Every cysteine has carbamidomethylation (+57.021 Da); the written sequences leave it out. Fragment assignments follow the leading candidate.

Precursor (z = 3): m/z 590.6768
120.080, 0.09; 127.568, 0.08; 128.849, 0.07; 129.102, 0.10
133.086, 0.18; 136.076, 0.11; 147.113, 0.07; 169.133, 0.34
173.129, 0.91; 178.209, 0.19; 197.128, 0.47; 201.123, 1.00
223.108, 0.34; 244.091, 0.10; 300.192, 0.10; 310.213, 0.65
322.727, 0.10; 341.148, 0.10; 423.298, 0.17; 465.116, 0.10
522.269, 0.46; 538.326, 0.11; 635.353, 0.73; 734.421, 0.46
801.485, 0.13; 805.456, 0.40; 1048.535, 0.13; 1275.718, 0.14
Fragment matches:
147.113	y_1 +K
522.269	y_4 +NFN
635.353	y_5 +I
734.421	y_6 +V
805.456	y_7 +A
1048.535	y_9 +DQ
201.123	b_2 +SI
300.192	b_3 +V
129.102	y_1-H2O
173.129	a_2
169.133	internal-VP-CO
197.128	internal-VP
244.091	internal-DQ
310.213	internal-IVP
423.298	internal-PVLL
538.326	internal-PVLLD
120.080	F immonium
Top hit: SIVPVLLDQAVINFNK [0.99]
Molecular formula: C82H136N20O23 | Calculated mass: 1769.0087 Da | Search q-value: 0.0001 | Neutral mass: 1769.009 Da

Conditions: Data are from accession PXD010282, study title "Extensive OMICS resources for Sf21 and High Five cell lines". Species in the dataset: Spodoptera frugiperda and Trichoplusia ni. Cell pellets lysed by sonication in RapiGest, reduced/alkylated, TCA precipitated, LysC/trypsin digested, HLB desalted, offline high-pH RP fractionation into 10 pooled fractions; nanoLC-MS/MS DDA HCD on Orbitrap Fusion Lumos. Conditions of this sample: strain: High Five; material: cells; extract: tryptic peptides, high pH reversed-phase prefractionated; method: MaxQuant Andromeda peak list, HCD FTMS. The sample was digested using trypsin. Charge deconvolution was applied to those fragments whose charge was readable.